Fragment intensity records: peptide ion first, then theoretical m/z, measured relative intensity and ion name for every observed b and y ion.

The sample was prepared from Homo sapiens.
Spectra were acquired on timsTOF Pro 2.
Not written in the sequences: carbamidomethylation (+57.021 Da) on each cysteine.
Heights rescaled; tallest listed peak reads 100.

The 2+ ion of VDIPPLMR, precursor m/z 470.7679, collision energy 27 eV
215.1026 16 b2
306.1594 24 y2
328.1867 11 b3
425.2395 17 b4
516.2963 26 y4
613.3490 100 y5
726.4331 15 y6
841.4600 27 y7

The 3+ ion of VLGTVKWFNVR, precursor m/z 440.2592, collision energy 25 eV
388.2303 46 y3
470.2973 41 b5
474.7743 56 y7(2+)
535.2987 58 y4
553.8089 100 y9(2+)
610.3510 58 y10(2+)
721.3780 81 y5
849.4730 33 y6
948.5414 22 y7

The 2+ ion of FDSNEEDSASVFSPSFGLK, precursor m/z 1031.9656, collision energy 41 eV
260.1969 25 y2
317.2183 41 y3
464.1776 37 b4
464.2867 6 y4
593.2202 27 b5
648.3715 60 y6
722.2628 56 b6
735.4036 53 y7
837.2897 21 b7
882.4720 100 y8
924.3217 31 b8
981.5404 13 y9
995.3589 33 b9
1068.5724 5 y10
1082.3909 11 b10
1139.6095 23 y11
1181.4594 12 b11
1226.6416 36 y12
1328.5277 11 b12
1341.6685 6 y13
1415.5597 11 b13

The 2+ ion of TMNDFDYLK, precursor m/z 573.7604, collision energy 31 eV
260.1969 14 y2
347.1384 14 b3
423.2602 15 y3
462.1653 17 b4
538.2872 32 y4
685.3555 18 y5
724.2607 11 b6
800.3825 33 y6
914.4254 100 y7
1000.4081 15 b8
1045.4659 24 y8

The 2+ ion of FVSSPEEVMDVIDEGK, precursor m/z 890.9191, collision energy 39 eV
247.1441 43 b2
333.1768 18 y3
334.1761 40 b3
421.2082 46 b4
448.2038 41 y4
561.2878 100 y5
647.3035 46 b6
660.3563 62 y6
775.3832 37 y7
776.3461 52 b7
875.4146 63 b8
906.4237 66 y8
1005.4921 62 y9
1006.4550 62 b9
1134.5347 8 y10
1220.5504 42 b11
1263.5773 9 y11
1360.6301 42 y12
1447.6621 9 y13
1448.6614 8 b13
1534.6941 22 y14
1577.7040 58 b14

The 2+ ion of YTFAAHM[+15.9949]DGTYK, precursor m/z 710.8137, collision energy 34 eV
265.1183 39 b2
310.1761 41 y2
412.1867 40 b3
468.2453 60 y4
483.2238 41 b4
554.2609 45 b5
583.2722 35 y5
691.3198 27 b6
730.3076 50 y6
867.3665 93 y7
938.4036 100 y8
953.3822 59 b8
1009.4407 66 y9
1111.4513 11 b10
1156.5092 66 y10
1257.5569 18 y11
1274.5146 53 b11